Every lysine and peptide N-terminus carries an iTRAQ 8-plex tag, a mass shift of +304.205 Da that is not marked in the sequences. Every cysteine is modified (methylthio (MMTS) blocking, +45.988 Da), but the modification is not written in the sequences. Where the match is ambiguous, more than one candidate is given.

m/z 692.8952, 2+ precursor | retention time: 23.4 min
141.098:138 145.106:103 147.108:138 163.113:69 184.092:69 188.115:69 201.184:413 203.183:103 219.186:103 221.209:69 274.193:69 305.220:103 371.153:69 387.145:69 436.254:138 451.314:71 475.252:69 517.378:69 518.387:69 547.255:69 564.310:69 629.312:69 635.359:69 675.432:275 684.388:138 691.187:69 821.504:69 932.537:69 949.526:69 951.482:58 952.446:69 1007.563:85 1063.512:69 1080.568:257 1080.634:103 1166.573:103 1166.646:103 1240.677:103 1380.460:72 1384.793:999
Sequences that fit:
  MQANNAK, 0.85
Mods: only the fixed ones
Formula: C44[13C]14H101N17[15N]2O17S
Calculated monoisotopic mass: 1383.7754 Da
Error: +0.3 ppm
Intensity explained: 11%
Cleavages seen: 4 of 6
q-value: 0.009
Species: Homo sapiens
Neutral mass: 1383.776 Da
Fragment assignments:
ion	m/z
y1	451.314
y6	949.526
b1	436.254
b2	564.310
b3	635.359
p-NH3²⁺	684.388

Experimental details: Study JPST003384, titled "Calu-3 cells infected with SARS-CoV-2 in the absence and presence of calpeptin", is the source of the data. Source organism: Homo sapiens. The peptides come from proteins digested with trypsin. Instrument: TripleTOF 5600.